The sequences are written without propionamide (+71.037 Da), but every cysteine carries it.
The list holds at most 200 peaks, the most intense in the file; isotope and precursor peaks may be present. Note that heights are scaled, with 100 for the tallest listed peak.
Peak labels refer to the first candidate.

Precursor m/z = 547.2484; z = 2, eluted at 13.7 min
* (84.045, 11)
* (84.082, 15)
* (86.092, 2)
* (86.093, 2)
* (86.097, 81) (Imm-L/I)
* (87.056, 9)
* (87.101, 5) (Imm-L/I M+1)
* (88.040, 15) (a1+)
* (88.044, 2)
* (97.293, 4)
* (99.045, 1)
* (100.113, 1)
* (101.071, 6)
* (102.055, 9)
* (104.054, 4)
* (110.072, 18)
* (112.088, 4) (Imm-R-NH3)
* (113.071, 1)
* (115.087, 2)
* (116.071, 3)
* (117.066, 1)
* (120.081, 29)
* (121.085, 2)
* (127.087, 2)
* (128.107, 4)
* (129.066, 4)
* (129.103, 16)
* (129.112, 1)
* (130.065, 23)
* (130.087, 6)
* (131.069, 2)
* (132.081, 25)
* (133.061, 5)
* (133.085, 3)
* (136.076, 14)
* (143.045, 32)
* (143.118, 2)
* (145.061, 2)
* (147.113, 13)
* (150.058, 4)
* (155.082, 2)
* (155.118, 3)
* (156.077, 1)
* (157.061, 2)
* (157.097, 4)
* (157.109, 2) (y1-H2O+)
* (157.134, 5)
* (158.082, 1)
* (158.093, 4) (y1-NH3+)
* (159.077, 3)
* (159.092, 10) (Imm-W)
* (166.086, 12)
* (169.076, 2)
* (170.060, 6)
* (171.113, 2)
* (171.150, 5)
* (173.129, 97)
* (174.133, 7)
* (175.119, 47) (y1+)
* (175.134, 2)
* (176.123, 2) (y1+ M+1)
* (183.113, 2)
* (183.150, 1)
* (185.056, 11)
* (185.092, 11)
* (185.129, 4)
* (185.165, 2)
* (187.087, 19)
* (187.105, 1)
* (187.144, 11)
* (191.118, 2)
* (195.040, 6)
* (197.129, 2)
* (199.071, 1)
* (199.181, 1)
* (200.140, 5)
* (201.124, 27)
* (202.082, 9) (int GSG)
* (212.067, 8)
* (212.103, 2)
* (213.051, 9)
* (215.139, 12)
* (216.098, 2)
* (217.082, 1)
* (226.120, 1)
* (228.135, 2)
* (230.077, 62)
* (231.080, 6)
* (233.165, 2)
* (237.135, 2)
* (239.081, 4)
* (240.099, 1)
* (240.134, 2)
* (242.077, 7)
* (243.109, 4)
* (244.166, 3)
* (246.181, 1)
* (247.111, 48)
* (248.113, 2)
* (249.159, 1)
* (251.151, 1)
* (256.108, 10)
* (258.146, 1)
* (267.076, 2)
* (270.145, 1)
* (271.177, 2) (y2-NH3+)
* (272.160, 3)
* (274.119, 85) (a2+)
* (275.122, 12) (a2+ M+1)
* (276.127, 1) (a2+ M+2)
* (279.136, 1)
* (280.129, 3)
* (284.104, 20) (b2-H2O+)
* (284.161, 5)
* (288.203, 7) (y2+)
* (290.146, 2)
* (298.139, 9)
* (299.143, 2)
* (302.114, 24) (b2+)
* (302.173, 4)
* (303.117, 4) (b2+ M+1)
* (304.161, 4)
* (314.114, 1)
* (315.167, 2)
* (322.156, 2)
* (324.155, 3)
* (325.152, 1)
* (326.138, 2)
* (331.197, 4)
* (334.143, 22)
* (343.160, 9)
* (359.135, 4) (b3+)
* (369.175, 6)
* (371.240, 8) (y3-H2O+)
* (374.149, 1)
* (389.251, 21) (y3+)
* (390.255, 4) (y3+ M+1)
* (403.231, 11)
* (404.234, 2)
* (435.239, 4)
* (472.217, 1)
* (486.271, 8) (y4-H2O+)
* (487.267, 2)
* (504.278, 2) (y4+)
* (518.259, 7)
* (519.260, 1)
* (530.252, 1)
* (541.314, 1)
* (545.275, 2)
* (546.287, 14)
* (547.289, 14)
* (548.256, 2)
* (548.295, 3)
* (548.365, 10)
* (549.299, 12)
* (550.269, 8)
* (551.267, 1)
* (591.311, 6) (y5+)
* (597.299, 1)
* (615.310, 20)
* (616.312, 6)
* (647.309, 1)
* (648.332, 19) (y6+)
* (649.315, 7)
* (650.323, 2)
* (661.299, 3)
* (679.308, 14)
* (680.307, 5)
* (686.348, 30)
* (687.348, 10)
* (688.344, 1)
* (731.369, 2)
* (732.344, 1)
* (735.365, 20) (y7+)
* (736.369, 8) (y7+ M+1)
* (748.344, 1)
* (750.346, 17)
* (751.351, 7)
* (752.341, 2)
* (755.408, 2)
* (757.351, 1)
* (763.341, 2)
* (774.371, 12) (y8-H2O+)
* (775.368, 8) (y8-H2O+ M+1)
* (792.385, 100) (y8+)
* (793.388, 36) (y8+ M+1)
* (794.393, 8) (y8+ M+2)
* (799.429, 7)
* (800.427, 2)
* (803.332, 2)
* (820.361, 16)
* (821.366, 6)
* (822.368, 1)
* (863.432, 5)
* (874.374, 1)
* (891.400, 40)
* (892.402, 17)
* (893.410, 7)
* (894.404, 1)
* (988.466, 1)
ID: DWGSGSDTLR (confidence 99%)
Elemental formula: C45H68N14O18 | Theoretical neutral mass: 1092.4836 Da | Intensity explained: 34% | Cleavages seen: 8 of 9 | Source protein: Sarcoplasmic/endoplasmic reticulum calcium ATPase 3 (ATP2A3, Q93084) | Protein positions: 551-560 | Stretches of unproven order: D1-W2

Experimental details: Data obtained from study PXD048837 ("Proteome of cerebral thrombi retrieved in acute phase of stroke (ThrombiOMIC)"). organism=Homo sapiens. enzyme=trypsin. MS/MS on Q Exactive, fragmentation by HCD.